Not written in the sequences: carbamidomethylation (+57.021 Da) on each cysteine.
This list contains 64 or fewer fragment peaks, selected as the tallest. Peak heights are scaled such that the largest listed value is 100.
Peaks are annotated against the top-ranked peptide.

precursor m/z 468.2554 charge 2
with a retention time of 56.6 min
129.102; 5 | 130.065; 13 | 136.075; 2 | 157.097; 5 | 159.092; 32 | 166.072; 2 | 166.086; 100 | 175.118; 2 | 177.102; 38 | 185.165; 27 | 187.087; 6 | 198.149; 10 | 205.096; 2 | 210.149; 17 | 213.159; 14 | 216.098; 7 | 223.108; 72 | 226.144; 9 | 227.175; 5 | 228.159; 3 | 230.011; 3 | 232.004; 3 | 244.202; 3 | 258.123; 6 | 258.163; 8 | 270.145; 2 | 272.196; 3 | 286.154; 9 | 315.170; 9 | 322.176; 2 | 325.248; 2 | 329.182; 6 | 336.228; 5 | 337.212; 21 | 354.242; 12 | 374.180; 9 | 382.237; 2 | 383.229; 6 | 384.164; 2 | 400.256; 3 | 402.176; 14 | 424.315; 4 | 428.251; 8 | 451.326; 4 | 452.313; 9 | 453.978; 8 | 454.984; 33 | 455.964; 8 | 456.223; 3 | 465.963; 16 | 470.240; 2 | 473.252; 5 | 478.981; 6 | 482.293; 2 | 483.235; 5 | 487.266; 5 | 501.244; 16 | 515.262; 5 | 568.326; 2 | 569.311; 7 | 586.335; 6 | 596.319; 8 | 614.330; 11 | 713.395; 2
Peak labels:
ion	m/z
y1	166.086
y2	223.108
y3	322.176
b2	213.159
b5	428.251
b6	614.330
b7	713.395
y2-H2O	205.096
b6-H2O	596.319
a2	185.165
a3	272.196
a5	400.256
a6	586.335
internal-VG-CO	129.102
internal-VG	157.097
internal-SGA	216.098
internal-AW	258.123
internal-WV	286.154
internal-LSGA	329.182
internal-SGAW	402.176
immonium W	159.092
Leading candidate: VLSGAWVGF
Assignment confidence: 0.98
Competing matches: nothing close
Mods: none; Molecular formula: C46H66N10O11; Calculated monoisotopic mass: 934.4913 Da; Error: +5.3 ppm; Cleavages seen: 5 of 8; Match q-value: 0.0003; From protein: Beta-crystallin A4 (CRYBA4, P53673); Residues: 49-57; Protein's organism: Homo sapiens

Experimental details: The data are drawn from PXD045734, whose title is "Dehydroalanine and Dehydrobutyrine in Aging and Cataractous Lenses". Taxonomy: Homo sapiens. The sample: material: lens fiber cells; extract: urea-insoluble fraction; lens region: inner nucleus. Peptides were produced with trypsin as the protease. Recorded with HCD fragmentation (instrument: Q Exactive).